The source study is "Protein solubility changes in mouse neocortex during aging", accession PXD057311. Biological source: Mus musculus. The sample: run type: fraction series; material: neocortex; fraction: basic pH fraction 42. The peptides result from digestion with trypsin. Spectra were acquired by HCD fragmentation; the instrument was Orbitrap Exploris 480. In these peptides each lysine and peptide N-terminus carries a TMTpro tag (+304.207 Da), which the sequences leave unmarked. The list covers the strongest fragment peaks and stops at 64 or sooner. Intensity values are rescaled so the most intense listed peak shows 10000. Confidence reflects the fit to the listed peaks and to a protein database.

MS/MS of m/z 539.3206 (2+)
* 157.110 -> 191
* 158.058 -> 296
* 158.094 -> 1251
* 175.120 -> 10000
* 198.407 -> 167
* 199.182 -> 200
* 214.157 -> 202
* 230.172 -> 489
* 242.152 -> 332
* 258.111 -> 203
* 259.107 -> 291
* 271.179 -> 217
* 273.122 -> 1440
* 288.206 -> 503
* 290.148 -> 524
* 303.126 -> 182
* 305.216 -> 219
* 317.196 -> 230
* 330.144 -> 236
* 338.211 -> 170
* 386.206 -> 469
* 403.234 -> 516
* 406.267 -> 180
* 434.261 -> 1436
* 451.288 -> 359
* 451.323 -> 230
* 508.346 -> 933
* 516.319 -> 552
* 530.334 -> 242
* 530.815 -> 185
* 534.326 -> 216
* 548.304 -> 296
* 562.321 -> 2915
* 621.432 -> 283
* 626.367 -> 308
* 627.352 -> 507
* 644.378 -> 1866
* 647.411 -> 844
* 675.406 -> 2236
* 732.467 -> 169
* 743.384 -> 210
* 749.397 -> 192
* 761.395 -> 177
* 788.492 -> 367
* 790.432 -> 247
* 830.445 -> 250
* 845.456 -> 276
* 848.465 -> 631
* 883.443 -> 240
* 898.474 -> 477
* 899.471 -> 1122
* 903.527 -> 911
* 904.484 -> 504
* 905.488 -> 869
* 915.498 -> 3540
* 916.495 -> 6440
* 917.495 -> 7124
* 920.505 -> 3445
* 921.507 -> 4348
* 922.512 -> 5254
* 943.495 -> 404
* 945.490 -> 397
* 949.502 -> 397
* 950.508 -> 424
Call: EAGLDLR
Assignment confidence: confident
Also possible: none found
Mods: only the fixed ones; Formula: C40[13C]7H81N11[15N]2O15; Precursor error: +10.7 ppm; Explained intensity: 37%; Cleavages seen: 5 of 6; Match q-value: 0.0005; From protein: Phosphatidylinositol 4,5-bisphosphate 3-kinase catalytic subunit beta isoform (Pik3cb, Q8BTI9); Species: Mus musculus; Stretches of unproven order: A2-G3
Ions assigned:
ion	m/z
y1-H2O	157.110
y1-NH3	158.094
y1	175.120
int(AGL)	242.152
y2-NH3	271.179
y2	288.206
tag ion	305.216
y3-NH3	386.206
y3	403.234
a1	406.267
b1	434.261
y4	516.319
a3	534.326
b3	562.321
y6-H2O	626.367
y6-NH3	627.352
y6	644.378
a4	647.411
b4	675.406
b5	790.432
b6	903.527